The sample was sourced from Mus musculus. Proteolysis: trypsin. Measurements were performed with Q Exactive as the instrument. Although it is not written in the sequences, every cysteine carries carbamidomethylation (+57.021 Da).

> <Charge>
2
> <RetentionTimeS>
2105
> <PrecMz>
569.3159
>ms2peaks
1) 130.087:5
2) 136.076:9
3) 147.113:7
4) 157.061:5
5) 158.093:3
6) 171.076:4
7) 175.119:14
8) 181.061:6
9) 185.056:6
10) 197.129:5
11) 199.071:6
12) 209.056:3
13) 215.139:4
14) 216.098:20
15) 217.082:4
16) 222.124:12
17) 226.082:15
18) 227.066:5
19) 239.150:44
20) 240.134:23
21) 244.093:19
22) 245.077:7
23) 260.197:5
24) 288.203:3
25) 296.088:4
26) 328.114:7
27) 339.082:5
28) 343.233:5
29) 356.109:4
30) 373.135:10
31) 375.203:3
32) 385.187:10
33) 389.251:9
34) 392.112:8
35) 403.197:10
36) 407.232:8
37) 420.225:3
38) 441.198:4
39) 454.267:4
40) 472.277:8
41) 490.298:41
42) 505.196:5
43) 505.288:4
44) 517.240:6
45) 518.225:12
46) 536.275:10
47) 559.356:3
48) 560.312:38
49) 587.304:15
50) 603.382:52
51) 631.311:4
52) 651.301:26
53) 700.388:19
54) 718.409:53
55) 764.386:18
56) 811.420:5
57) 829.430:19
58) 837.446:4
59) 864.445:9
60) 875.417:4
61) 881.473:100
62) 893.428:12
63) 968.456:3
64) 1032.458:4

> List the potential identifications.
1. QKYDITTLR	0.99

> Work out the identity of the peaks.
881.473 y7, 718.409 y6, 603.382 y5, 239.150 b2-H2O, 490.298 y4, 560.312 precursor-H2O 2+, 240.134 b2-NH3, 175.119 y1, 518.225 b4-NH3, 403.197 b3-NH3, 136.076 imm Y, 864.445 y7-NH3, 389.251 y3, 517.240 b4-H2O, 197.129 int IT-H2O, 215.139 int IT, 631.311 b5-NH3, 505.288 y8 2+, 158.093 y1-NH3, 420.225 b3, 288.203 y2
Likely also present: NEEIDEM[+15.9949]IK, charge 2, m/z 568.76; its peaks: 147.113 y1, 244.093 b2, 260.197 y2, 373.135 b3, 407.232 y3, 536.275 y4, 651.301 y5, 764.386 y6, 893.428 y7